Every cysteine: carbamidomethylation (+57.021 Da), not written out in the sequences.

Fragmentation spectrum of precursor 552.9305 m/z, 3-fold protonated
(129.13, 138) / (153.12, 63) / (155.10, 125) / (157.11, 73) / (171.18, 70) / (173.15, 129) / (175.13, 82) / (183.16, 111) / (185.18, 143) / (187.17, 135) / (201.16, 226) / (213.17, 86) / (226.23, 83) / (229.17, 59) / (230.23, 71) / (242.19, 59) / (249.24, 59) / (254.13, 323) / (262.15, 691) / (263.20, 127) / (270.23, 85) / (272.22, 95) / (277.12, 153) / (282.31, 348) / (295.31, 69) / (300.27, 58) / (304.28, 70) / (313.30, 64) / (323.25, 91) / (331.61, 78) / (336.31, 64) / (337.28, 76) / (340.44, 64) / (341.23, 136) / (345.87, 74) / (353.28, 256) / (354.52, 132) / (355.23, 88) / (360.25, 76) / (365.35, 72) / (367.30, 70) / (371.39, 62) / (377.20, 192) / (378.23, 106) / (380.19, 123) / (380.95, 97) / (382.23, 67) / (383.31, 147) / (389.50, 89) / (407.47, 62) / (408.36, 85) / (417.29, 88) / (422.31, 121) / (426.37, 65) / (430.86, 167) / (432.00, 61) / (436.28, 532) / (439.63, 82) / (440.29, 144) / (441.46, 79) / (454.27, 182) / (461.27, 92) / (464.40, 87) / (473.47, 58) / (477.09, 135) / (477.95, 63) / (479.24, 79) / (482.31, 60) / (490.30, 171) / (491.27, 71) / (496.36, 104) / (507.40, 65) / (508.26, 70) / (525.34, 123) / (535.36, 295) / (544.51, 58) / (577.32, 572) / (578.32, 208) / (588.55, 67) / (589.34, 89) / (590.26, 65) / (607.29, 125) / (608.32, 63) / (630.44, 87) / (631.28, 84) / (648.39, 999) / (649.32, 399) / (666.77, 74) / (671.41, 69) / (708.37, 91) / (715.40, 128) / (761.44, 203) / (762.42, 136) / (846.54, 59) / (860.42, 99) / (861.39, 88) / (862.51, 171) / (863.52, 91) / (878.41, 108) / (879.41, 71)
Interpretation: M[Oxidation]ETTQTSTIASIDSR - 99%
PTMs: oxidation on M1
Elemental formula: C65H113N19O29S
Intensity explained: 35%
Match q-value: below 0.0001
Observed mass: 1655.770 Da
Stretches of unproven order: M1-E2
Interpreted peaks: 175.13 (y1) | 262.15 (y2) | 377.20 (y3) | 490.30 (y4) | 577.32 (y5) | 648.39 (y6) | 761.44 (y7) | 862.51 (y8) | 277.12 (b2) | 479.24 (b4) | 607.29 (b5) | 708.37 (b6) | 157.11 (y1-H2O) | 878.41 (b8-H2O) | 496.36 (b9-H2O++) | 491.27 (y4 isotope) | 578.32 (y5 isotope) | 608.32 (b5 isotope) | 649.32 (y6 isotope) | 863.52 (y8 isotope)

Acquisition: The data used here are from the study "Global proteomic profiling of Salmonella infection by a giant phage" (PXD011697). Species of origin: Salmonella phage SPN3US. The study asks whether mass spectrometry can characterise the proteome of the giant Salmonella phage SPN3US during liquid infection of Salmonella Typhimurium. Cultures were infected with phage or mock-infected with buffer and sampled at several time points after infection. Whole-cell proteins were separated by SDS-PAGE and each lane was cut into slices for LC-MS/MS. Sample conditions: material: cells; medium: M9CA medium with glucose. Digestion: trypsin. Recorded on Orbitrap Fusion Lumos. The fragment scans are low resolution (about ±0.5 m/z).